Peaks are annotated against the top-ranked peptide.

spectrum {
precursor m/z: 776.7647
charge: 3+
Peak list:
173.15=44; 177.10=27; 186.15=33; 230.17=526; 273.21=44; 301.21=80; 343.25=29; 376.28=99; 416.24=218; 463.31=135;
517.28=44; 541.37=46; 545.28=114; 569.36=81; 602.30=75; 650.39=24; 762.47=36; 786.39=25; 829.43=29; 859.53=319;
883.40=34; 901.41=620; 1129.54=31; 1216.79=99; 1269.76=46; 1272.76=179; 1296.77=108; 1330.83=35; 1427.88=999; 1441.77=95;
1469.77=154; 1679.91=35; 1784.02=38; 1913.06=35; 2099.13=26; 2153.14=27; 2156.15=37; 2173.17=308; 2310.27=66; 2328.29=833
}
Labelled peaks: 376.28: y1+ +K[TMT6plex]; 463.31: y2+ +S; 762.47: y4+ +LW; 859.53: y5+ +P; 1216.79: y6+ +K[TMT6plex]; 1330.83: y7+ +N; 1427.88: y8+ +P; 1784.02: y12+; 1913.06: y13+ +E; 301.21: b1+ +[TMT6plex]-A; 416.24: b2+ +D; 545.28: b3+ +E; 602.30: b4+ +G; 786.39: b6+ +PS; 901.41: b7+ +D; 1469.77: b10+ +PNK[TMT6plex]; 1679.91: b12+ +PL; 883.40: b7-H2O+; 273.21: a1+; 517.28: a3+; 1441.77: a10+; 2328.29: p+; 569.36: internal PNK[TMT6plex]; 230.17: cleaved tag
Proposed peptide: [TMT6plex]-ADEGPSDPNK[TMT6plex]PLWSK[TMT6plex]
Confidence: 99%
Formula: C96[13C]12H169N22[15N]3O31 | Error: -0.3 ppm | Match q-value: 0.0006 | Organism: Cupriavidus necator | Precursor neutral mass: 2327.272 Da | Order taken from the database: P5-S6

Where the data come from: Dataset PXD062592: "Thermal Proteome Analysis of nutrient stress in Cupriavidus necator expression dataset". organism=Cupriavidus necator H16. Sample details: strain: H16; material: cells. Protease used: trypsin. Run on Q Exactive. These are deconvoluted peaks, so an ion of higher charge, the precursor included, can appear at its 1+ m/z.